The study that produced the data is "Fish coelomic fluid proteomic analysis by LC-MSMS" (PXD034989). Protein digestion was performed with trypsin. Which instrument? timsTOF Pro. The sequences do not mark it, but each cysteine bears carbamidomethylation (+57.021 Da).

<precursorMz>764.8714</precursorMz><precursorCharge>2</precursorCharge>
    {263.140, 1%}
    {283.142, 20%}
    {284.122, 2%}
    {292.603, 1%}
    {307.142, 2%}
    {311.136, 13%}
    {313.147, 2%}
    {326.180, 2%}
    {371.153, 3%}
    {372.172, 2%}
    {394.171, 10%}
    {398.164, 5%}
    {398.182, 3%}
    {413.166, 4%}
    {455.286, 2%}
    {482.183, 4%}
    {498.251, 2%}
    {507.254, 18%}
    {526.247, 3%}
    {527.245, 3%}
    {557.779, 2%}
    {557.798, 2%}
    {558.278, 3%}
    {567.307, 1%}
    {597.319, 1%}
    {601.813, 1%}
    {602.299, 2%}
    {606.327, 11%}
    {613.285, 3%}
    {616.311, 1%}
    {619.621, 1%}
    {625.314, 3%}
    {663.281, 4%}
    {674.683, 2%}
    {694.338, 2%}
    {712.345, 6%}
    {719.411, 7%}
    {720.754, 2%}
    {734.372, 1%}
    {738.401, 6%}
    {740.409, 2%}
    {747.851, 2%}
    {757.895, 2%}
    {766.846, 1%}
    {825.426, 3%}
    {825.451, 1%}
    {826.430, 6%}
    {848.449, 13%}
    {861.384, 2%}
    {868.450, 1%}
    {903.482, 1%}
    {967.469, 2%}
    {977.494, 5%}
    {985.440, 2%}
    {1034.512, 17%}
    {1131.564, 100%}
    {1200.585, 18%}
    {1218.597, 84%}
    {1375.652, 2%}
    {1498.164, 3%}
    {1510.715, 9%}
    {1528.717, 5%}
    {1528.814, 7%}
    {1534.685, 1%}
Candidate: YFSPGEELVLSCK
P(correct): 0.99
PTMs: only the fixed ones
Theoretical neutral mass: 1527.7279 Da
Explained intensity: 78%
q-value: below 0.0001
Protein: Beta-2-glycoprotein 1 (LOC116043044, A0A8D0CXC1)
Precursor neutral mass: 1527.728 Da
Assigned peaks:
1131.564	y10+
1218.597	y11+
283.142	a2+
507.254	y4+
1200.585	y11-H2O+
1034.512	y9+
311.136	b2+
848.449	y7+
606.327	y5+
394.171	y3+
719.411	y6+
398.164	b3+
977.494	y8+
1528.717	precursor+
663.281	b6-H2O+
413.166	int PGEE
625.314	int PGEELV
526.247	int PGEEL
371.153	int SPGE
284.122	int PGE
307.142	y2+
372.172	int EEL
455.286	int ELVL
557.779	y10-NH3++